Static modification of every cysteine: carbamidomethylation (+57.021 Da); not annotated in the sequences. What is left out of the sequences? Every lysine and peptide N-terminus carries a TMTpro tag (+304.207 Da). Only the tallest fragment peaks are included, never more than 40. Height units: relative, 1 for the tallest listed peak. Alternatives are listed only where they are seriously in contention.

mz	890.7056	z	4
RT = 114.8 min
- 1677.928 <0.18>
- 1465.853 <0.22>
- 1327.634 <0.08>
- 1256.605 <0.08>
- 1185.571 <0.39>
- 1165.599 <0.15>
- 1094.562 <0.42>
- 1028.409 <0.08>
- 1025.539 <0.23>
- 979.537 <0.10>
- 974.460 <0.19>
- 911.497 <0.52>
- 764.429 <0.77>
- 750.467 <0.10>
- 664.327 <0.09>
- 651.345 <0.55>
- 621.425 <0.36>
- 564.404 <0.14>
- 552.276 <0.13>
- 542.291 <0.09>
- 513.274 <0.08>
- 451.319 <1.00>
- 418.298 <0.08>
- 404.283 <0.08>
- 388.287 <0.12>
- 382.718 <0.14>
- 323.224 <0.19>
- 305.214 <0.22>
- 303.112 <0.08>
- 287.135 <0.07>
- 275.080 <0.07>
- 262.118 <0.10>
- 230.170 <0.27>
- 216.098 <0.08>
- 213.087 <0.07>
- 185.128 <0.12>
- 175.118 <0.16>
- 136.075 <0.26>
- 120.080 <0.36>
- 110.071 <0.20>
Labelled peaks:
  451.319 y(1) +K
  564.404 y(2) +L
  621.425 y(3) +G
  750.467 y(4) +E
  979.537 y(6) +ND
  1094.562 y(7) +D
  552.276 b(2) +SC
  651.345 b(3) +V
  764.429 b(4) +L
  911.497 b(5) +F
  1025.539 b(6) +N
  1185.571 b(7) +C
  1256.605 b(8) +A
  1327.634 b(9) +A
  185.128 int(AL)
  216.098 int(SQ)
  262.118 int(FN)
  275.080 int(NC)
  287.135 int(ASQ)
  303.112 int(CAA)
  120.080 Imm-F
  305.214 whole tag
Candidates:
- SCVLFNCAALASQIAAEQNLDNDEGLK (confidence 99%)
Modified residues: only the fixed ones | Molecular formula: C139[13C]14H249N37[15N]4O51S2 | Calculated monoisotopic mass: 3558.7944 Da | Precursor mass error: -0.3 ppm | Bonds covered: 14 of 26 | Source protein: Programmed cell death 6-interacting protein (Pdcd6ip, Q9WU78) | Protein positions: 121-147 | Organism: Mus musculus | Precursor neutral mass: 3558.793 Da | Residues whose order the peaks leave open: S1-C2, L10-L20, N22-D23

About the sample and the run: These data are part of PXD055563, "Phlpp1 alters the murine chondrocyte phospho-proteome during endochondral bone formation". Organism of origin: Mus musculus. Sample conditions: material: chondrocytes; extract: total protein (unenriched); fraction: 06. Proteolysis was carried out with trypsin. The instrument used was Orbitrap Fusion Lumos.